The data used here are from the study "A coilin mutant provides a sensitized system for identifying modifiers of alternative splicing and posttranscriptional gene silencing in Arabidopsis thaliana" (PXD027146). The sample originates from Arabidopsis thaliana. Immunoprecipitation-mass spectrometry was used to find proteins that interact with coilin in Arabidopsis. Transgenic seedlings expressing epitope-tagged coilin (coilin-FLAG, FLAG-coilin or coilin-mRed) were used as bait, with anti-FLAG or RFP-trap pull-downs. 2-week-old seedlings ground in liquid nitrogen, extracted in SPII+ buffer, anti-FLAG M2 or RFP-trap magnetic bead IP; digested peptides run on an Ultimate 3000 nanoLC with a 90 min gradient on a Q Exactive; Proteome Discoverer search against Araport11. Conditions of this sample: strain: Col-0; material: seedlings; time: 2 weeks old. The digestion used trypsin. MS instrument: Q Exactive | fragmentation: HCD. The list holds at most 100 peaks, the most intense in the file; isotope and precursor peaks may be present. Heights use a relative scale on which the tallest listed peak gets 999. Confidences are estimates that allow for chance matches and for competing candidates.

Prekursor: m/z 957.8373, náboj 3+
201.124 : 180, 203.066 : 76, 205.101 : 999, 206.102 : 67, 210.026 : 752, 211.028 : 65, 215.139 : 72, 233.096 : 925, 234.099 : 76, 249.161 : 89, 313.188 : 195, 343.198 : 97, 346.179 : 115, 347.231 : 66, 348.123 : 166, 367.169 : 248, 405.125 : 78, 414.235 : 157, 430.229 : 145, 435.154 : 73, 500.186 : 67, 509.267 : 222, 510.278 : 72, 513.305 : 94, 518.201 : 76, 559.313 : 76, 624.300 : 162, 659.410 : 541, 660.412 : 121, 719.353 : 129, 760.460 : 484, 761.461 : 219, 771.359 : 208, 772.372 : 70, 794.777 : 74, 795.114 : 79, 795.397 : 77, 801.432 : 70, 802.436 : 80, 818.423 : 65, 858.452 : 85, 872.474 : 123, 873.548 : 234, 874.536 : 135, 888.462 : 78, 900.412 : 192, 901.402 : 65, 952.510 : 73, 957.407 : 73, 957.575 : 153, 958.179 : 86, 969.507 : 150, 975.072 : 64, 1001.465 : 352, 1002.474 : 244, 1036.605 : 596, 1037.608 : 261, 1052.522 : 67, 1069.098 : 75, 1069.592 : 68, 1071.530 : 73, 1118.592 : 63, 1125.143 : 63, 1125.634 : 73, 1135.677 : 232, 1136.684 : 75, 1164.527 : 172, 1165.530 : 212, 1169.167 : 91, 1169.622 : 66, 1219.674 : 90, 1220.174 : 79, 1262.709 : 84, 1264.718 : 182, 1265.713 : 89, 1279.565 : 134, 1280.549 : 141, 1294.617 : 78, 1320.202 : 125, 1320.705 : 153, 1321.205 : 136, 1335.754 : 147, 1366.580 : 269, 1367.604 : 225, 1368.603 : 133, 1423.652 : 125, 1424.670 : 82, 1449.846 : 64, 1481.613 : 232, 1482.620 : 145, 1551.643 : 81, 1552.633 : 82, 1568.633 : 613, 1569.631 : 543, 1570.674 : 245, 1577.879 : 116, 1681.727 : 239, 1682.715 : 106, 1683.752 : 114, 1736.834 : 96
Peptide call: TMDSTSLTSEKLELAEVYLTPSKTVK [confident]
Theoretical neutral mass: 2870.4835 Da | Mass error: +2.3 ppm | Matched intensity: 45% | Bonds covered: 14 of 25 | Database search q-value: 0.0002 | Organism: Arabidopsis thaliana | Precursor neutral mass: 2870.490 Da
Ion assignments:
205.101 → a2
206.102 → a2 isotope
233.096 → b2
234.099 → b2 isotope
313.188 → internal PSK
347.231 → y3
348.123 → b3
414.235 → internal TPSK
435.154 → b4
513.305 → internal PSKTV
518.201 → b5-18
659.410 → y6
660.412 → y6 isotope
760.460 → y7
761.461 → y7 isotope
795.397 → b15-18^2
873.548 → y8
1036.605 → y9
1037.608 → y9 isotope
1125.143 → y20^2
1135.677 → y10
1136.684 → y10 isotope
1164.527 → b11-17
1165.530 → b11-17 isotope
1262.709 → y23^2
1264.718 → y11
1265.713 → y11 isotope
1294.617 → b12
1320.202 → y24^2
1320.705 → y24^2 isotope
1321.205 → y24^2 2nd isotope
1335.754 → y12
1423.652 → b13
1577.879 → y14
1736.834 → b16
Probably mixed in: TMISDSDYTEFDNFTK [z=2] - b3 346.179, y5 624.300, y7 900.412, y8 1001.465, y11 1366.580, y12 1481.613, y13 1568.633, y14 1681.727